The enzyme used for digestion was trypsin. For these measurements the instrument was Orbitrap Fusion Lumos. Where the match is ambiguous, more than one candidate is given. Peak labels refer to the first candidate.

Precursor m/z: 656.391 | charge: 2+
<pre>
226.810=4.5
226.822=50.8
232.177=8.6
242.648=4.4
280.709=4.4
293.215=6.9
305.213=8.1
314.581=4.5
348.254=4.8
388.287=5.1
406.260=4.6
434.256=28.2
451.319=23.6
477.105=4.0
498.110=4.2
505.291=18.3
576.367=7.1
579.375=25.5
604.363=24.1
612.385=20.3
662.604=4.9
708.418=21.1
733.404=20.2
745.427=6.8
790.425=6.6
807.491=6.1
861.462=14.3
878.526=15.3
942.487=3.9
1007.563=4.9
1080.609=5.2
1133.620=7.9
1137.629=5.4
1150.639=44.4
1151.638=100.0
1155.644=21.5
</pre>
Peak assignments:
intact tag: 305.213
a1: 406.260
b1: 434.256
y1: 451.319
b2: 505.291
a3: 576.367
y3: 579.375
b3: 604.363
y4: 708.418
b4: 733.404
b5: 790.425
y5: 807.491
b6: 861.462
y6: 878.526
Sequence: (+304.21)-EAVEGAK(+304.21)
Conf.: 0.99
Modified residues: a TMTpro tag on the N-terminus and a TMTpro tag on K7
Elemental formula: C45[13C]14H100N10[15N]4O18